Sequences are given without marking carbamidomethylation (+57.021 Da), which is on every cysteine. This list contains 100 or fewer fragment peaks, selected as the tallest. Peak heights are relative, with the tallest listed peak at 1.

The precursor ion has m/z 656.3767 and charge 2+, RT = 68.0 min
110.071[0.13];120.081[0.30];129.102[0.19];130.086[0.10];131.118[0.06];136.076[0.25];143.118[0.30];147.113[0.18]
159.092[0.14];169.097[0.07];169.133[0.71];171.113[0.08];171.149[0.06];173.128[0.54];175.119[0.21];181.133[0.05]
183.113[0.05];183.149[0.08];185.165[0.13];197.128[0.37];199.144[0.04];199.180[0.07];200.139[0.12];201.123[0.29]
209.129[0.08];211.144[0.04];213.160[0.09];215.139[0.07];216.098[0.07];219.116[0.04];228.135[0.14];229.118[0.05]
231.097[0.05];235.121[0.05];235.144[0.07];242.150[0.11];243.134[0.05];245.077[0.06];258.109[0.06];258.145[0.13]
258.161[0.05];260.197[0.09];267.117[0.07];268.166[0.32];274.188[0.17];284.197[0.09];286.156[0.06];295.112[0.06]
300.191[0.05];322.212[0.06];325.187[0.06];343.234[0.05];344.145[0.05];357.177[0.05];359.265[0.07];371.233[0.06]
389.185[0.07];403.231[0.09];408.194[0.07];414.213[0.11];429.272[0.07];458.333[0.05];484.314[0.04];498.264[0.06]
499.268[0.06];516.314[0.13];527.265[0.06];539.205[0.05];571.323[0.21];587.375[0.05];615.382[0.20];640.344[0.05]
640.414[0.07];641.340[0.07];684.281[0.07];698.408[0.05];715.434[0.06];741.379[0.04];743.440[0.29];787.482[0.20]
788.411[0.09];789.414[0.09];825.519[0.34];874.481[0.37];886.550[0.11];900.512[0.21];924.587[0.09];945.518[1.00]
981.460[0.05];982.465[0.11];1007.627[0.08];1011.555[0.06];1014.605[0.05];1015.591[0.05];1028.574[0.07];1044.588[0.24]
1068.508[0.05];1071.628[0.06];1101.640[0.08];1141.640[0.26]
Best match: GIPVAMQVLEVR (99%)
Formula: C58H102N16O16S | Calculated monoisotopic mass: 1310.7380 Da | Precursor mass error: +0.6 ppm | Share of listed intensity explained: 31% | Bond coverage: 10 of 11 | Source protein: Cobalt-precorrin-5B C(1)-methyltransferase (cbiD, A0A857DN51) | Protein positions: 73-84 | Observed mass: 1310.739 Da
Peak assignments: 143.118 a2, 171.113 b2, 175.119 y1, 268.166 b3, 274.188 y2, 403.231 y3, 516.314 y4, 527.265 internal PVAMQ, 571.323 y10++, 615.382 y5, 743.440 y6, 874.481 y7, 945.518 y8, 1044.588 y9, 1141.640 y10
Apparently also in the isolation window: TVGLIVDELQGQQEVVIK (3+, m/z 656.71): 147.113 y1, 201.123 b2, 258.145 b3, 260.197 y2, 359.265 y3, 458.333 y4, 484.314 b5, 587.375 y5, 698.408 b7, 715.434 y6, 900.512 y8, 1028.574 y9

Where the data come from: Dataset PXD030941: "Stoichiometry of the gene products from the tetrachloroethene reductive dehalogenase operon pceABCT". The sample was prepared from Dehalobacter restrictus. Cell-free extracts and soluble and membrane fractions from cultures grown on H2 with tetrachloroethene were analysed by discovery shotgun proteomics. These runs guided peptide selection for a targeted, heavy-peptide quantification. The peptides come from proteins digested with trypsin. Recorded with HCD fragmentation (instrument: Orbitrap Exploris 480).